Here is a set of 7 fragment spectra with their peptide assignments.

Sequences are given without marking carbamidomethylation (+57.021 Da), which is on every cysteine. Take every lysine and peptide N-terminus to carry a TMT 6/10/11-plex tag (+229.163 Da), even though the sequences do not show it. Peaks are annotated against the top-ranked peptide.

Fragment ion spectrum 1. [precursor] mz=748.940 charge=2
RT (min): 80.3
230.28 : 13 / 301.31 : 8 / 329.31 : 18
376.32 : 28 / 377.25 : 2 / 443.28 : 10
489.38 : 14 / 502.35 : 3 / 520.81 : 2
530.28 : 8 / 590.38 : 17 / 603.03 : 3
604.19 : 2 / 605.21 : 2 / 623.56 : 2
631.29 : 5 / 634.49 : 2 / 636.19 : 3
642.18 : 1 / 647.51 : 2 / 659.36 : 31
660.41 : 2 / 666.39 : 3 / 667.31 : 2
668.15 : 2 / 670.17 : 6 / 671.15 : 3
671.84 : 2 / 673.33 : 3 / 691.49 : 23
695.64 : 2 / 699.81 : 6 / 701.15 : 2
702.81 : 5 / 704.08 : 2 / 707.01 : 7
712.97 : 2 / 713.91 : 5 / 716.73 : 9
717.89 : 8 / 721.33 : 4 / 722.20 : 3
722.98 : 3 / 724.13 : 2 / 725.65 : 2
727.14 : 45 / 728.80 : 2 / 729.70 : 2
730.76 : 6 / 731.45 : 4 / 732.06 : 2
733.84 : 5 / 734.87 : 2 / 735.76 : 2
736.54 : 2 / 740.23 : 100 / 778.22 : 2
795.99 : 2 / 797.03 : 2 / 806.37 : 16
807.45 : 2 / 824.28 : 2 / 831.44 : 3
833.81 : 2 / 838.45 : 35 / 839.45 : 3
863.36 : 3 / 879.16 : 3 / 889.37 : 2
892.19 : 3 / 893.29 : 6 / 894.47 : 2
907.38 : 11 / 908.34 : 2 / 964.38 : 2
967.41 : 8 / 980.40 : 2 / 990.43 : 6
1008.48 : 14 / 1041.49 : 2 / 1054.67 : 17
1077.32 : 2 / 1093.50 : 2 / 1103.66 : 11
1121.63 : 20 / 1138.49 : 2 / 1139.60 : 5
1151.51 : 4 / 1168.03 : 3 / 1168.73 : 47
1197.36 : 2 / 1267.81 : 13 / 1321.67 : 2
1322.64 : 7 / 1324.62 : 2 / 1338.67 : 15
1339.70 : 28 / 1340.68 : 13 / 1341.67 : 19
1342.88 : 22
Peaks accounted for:
| m/z | ion |
|---|---|
| 376.32 | y1 +K |
| 489.38 | y2 +L |
| 590.38 | y3 +T |
| 691.49 | y4 +T |
| 838.45 | y5 +F |
| 1054.67 | y7 +SE |
| 1168.73 | y8 +N |
| 329.31 | b1 +V |
| 443.28 | b2 +N |
| 530.28 | b3 +S |
| 659.36 | b4 +E |
| 806.37 | b5 +F |
| 907.38 | b6 +T |
| 1008.48 | b7 +T |
| 1121.63 | b8 +L |
| 990.43 | b7-18 |
| 1103.66 | b8-18 |
| 301.31 | a1 |
| 502.35 | a3 |
| 740.23 | precursor-18^2 |
| 377.25 | y1 M+1 |
| 660.41 | b4 M+1 |
| 807.45 | b5 M+1 |
| 839.45 | y5 M+1 |
| 908.34 | b6 M+1 |
Best hit: VNSEFTTLK
Confidence in the match: 0.99
Runners-up: none
Chemical formula: C62[13C]8H115N13[15N]2O20 | Calculated mass: 1495.8652 Da | Matched intensity: 55% | Cleavages seen: 8 of 8 | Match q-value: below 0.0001

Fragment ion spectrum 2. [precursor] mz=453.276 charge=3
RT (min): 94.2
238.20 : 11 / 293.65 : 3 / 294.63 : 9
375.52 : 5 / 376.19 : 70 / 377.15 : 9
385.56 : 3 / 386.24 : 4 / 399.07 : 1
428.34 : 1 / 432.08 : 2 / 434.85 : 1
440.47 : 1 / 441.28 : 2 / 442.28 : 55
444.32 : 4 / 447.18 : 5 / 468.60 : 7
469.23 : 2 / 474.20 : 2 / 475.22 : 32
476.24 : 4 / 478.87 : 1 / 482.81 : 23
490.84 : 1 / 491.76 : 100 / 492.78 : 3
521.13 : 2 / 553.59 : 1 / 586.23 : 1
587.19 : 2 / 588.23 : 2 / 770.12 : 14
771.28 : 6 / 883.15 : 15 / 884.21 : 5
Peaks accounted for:
| m/z | ion |
|---|---|
| 376.19 | y1 +K |
| 475.22 | y2 +V |
| 238.20 | y2^2 |
| 294.63 | y3^2 +L |
| 770.12 | b4 |
| 385.56 | b4^2 |
| 883.15 | b5 +L |
| 442.28 | b5^2 |
| 491.76 | b6^2 +V |
| 482.81 | b6-18^2 |
| 447.18 | precursor-18^3 |
| 377.15 | y1 M+1 |
| 476.24 | y2 M+1 |
| 771.28 | b4 M+1 |
| 884.21 | b5 M+1 |
Best hit: VYYDLVK
Confidence in the match: 0.95
Runners-up: none
Chemical formula: C60[13C]8H106N10[15N]2O16 | Calculated mass: 1356.8059 Da | Matched intensity: 88% | Cleavages seen: 3 of 6 | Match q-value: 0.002

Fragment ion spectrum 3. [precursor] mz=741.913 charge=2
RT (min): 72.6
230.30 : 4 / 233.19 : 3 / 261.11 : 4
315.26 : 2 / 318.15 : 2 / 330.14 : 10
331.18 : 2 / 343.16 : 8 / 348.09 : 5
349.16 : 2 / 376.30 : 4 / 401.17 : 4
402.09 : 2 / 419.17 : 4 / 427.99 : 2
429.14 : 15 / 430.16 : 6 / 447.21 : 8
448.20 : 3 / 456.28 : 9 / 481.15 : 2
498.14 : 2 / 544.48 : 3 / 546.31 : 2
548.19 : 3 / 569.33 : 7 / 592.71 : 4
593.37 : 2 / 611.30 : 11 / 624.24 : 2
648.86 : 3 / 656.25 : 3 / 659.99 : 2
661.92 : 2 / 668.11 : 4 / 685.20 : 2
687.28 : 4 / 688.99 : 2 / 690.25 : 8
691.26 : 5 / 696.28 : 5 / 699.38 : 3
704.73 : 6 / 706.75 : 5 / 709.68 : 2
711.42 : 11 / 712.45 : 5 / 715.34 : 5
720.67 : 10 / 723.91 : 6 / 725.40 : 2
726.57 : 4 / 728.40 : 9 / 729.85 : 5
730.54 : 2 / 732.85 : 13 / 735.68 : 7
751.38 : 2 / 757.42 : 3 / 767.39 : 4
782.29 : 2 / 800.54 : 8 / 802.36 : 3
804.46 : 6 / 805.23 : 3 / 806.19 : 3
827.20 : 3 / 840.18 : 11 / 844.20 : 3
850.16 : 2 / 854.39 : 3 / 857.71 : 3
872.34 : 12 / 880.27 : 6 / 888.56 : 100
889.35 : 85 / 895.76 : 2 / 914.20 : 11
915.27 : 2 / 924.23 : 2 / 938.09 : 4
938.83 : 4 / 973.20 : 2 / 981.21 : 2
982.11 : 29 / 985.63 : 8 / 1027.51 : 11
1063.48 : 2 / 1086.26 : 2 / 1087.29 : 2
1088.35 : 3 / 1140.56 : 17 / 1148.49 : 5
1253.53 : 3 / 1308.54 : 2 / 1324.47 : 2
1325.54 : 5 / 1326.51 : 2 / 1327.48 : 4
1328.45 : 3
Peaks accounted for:
| m/z | ion |
|---|---|
| 498.14 | y3 +YCR |
| 611.30 | y4 +L |
| 827.20 | y6 +SE |
| 914.20 | y7 +S |
| 1027.51 | y8 +L |
| 1140.56 | y9 +L |
| 343.16 | b1 +L |
| 456.28 | b2 +L |
| 569.33 | b3 +L |
| 872.34 | b6 +SSE |
| 985.63 | b7 +L |
| 1148.49 | b8 +Y |
| 854.39 | b6-18 |
| 315.26 | a1 |
| 732.85 | precursor-18^2 |
| 915.27 | y7 M+1 |
Best hit: LLLSSELYCR
Confidence in the match: 0.99
Runners-up: none
Chemical formula: C63[13C]4H112N15[15N]O19S | Calculated mass: 1481.8115 Da | Matched intensity: 19% | Cleavages seen: 7 of 9 | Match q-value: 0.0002

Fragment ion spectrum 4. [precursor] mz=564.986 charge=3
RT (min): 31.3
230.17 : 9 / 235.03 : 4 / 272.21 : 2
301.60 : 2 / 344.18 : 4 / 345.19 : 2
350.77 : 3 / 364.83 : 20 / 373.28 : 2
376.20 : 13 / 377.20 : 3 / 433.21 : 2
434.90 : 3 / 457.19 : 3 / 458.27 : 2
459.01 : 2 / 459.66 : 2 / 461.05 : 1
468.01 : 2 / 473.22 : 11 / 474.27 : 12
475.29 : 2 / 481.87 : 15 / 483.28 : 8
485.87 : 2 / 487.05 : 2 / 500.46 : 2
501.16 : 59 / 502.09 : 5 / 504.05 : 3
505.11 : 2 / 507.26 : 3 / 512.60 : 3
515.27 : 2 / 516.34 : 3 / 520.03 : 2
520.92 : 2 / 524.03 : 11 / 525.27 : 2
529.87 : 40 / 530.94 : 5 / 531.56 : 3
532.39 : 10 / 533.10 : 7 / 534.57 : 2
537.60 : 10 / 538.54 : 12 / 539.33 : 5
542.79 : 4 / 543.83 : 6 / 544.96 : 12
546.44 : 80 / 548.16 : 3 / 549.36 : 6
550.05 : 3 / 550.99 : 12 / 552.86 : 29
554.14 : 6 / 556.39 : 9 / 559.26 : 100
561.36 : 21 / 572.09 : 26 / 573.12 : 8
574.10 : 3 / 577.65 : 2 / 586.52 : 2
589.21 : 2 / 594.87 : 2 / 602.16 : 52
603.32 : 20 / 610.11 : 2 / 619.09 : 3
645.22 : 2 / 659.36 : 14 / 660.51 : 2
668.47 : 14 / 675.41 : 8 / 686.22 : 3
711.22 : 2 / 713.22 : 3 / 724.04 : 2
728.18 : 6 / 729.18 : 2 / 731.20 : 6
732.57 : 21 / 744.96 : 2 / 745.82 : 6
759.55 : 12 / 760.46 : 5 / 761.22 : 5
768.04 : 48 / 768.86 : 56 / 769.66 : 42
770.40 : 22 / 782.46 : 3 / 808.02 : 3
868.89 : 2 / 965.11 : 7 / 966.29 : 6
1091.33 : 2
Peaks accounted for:
| m/z | ion |
|---|---|
| 376.20 | y1 +K |
| 602.16 | y3 +PE |
| 731.20 | y4 +E |
| 483.28 | y6^2 +PH |
| 561.36 | y7^2 +R |
| 675.41 | y9^2 +LD |
| 344.18 | b1 +N |
| 457.19 | b2 +L |
| 572.09 | b3 +D |
| 728.18 | b4 +R |
| 481.87 | b6^2 +PH |
| 546.44 | b7^2 +E |
| 594.87 | b8^2 +P |
| 659.36 | b9^2 +E |
| 713.22 | y4-18 |
| 474.27 | y6-18^2 |
| 554.14 | b3-18 |
| 711.22 | b4-17 |
| 473.22 | b6-17^2 or b6-18^2 |
| 537.60 | b7-17^2 or b7-18^2 |
| 559.26 | precursor-18^3 |
| 377.20 | y1 M+1 |
| 573.12 | b3 M+1 |
| 603.32 | y3 M+1 |
| 729.18 | b4 M+1 |
Best hit: NLDRPHEPEK
Confidence in the match: 0.99
Runners-up: none
Chemical formula: C68[13C]8H123N19[15N]2O22 | Calculated mass: 1691.9361 Da | Matched intensity: 42% | Cleavages seen: 8 of 9 | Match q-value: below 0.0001

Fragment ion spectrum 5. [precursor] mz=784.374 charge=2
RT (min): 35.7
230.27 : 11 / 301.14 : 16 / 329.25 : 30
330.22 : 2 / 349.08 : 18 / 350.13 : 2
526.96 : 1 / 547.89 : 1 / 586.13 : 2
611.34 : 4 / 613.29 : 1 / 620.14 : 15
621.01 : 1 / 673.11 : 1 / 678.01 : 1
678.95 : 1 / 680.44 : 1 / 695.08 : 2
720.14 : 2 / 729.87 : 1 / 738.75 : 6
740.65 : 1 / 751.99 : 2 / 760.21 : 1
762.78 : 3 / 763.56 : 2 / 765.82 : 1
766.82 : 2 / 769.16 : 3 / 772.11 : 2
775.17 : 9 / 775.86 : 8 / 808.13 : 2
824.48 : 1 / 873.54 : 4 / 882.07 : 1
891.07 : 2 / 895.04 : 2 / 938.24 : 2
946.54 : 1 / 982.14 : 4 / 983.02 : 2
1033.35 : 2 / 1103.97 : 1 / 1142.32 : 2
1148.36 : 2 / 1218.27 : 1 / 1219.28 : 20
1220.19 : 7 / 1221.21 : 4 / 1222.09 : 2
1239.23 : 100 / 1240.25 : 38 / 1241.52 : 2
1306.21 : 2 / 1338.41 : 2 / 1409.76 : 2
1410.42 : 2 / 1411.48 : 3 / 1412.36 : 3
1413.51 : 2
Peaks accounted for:
| m/z | ion |
|---|---|
| 349.08 | y3 +SSR |
| 808.13 | y7 |
| 895.04 | y8 +S |
| 982.14 | y9 +S |
| 1239.23 | y11 +PC |
| 620.14 | y11^2 |
| 329.25 | b1 +V |
| 586.13 | b3 +PC |
| 1219.28 | b9 |
| 301.14 | a1 |
| 775.17 | precursor-18^2 |
| 350.13 | y3 M+1 |
| 983.02 | y9 M+1 |
| 1220.19 | b9 M+1 |
| 1240.25 | y11 M+1 |
Best hit: VPCSSLCADSSR
Confidence in the match: 0.99
Runners-up: none
Chemical formula: C59[13C]4H107N18[15N]O23S2 | Calculated mass: 1566.7333 Da | Matched intensity: 72% | Cleavages seen: 5 of 11 | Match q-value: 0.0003

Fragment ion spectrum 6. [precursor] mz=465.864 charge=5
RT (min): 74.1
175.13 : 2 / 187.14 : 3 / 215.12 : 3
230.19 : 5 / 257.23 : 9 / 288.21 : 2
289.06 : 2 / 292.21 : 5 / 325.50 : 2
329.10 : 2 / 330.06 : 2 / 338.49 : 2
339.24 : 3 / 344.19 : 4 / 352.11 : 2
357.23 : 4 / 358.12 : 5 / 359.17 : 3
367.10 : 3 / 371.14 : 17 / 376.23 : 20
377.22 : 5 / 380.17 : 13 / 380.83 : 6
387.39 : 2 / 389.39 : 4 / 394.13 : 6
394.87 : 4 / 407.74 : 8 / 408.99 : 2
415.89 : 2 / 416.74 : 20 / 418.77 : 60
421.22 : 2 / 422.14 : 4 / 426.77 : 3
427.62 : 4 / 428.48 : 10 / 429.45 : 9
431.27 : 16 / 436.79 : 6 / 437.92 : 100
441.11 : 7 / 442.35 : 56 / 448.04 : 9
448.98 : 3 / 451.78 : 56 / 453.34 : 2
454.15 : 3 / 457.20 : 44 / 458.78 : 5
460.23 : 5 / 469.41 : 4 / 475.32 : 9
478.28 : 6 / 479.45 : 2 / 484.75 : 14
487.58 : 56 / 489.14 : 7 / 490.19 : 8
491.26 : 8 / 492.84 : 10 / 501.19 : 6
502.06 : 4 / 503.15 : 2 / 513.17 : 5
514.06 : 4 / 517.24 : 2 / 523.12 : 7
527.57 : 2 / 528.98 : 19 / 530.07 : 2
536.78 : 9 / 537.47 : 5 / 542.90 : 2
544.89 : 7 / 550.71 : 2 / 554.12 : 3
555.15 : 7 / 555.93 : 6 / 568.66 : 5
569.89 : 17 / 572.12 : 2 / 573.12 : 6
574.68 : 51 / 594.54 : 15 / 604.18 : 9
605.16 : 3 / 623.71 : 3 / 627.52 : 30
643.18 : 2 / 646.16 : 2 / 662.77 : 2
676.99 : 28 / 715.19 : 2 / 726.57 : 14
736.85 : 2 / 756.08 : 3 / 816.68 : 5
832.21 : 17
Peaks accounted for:
| m/z | ion |
|---|---|
| 376.23 | y1 +K |
| 257.23 | y2^2 +H |
| 437.92 | y5^2 +PTY |
| 487.58 | y6^2 +V |
| 536.78 | y7^2 +V |
| 594.54 | y8^2 +D |
| 442.35 | y9^3 +H |
| 574.68 | y12^3 +HLF |
| 344.19 | b1 +N |
| 457.20 | b2 +I |
| 604.18 | b3 +F |
| 371.14 | b4^2 +H |
| 569.89 | b7^2 +LFH |
| 627.52 | b8^2 +D |
| 418.77 | b8^3 |
| 676.99 | b9^2 +V |
| 451.78 | b9^3 |
| 726.57 | b10^2 +V |
| 484.75 | b10^3 |
| 377.22 | y1 M+1 |
| 605.16 | b3 M+1 |
Best hit: NIFHLFHDVVPTYHK
Confidence in the match: 0.99
Runners-up: none
Chemical formula: C106[13C]8H167N25[15N]2O25 | Calculated mass: 2324.2836 Da | Matched intensity: 61% | Cleavages seen: 11 of 14 | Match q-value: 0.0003

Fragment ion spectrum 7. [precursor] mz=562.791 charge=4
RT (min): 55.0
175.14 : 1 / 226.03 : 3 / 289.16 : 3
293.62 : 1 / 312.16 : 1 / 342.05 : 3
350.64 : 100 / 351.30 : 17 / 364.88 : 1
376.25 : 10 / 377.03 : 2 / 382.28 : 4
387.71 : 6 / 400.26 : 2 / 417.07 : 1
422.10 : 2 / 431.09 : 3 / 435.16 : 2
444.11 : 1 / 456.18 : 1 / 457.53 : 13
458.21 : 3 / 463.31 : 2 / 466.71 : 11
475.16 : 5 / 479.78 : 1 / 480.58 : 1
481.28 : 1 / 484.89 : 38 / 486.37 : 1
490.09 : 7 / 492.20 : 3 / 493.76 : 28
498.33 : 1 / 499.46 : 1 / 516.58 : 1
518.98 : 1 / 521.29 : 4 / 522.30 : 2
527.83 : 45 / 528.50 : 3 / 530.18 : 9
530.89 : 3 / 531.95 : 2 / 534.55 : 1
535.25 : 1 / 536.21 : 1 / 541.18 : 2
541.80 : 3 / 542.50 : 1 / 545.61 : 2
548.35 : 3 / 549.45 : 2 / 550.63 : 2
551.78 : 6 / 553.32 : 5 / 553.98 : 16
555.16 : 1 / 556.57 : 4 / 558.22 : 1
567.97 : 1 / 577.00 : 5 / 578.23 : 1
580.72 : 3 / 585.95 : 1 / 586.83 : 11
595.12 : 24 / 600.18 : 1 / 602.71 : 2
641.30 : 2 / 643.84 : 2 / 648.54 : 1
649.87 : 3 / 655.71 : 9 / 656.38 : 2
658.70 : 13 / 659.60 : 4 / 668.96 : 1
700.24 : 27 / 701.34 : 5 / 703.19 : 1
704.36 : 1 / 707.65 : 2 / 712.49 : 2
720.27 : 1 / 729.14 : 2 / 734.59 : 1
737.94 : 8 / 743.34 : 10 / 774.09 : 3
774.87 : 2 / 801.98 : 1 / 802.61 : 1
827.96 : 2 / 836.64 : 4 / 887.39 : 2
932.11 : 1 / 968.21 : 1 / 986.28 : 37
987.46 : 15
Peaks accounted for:
| m/z | ion |
|---|---|
| 376.25 | y1 +K |
| 490.09 | y2 +N |
| 289.16 | y3^2 +S |
| 530.18 | y8^2 |
| 658.70 | y10^2 +QE |
| 737.94 | y12^2 +SA |
| 774.09 | b5 |
| 466.71 | b7^2 +SA |
| 643.84 | b10^2 +QEP |
| 743.34 | b13^2 +AGA |
| 595.12 | b9^2 or y9^2 |
Best hit: AACLESAQEPAGAWSNK
Confidence in the match: 0.90
Runners-up: none
Chemical formula: C91[13C]8H156N24[15N]2O31S | Calculated mass: 2247.1360 Da | Matched intensity: 16% | Cleavages seen: 8 of 16 | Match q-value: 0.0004

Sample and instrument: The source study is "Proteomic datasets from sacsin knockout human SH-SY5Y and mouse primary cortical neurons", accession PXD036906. The sample was sourced from Mus musculus. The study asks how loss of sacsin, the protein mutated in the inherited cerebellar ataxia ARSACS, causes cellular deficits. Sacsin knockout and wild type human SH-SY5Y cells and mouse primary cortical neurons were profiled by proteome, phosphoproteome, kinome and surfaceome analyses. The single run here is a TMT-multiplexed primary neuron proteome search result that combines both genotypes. Proteolytic enzyme: trypsin. Acquired with CID fragmentation. MS2 resolution: low (0.5 m/z tolerance).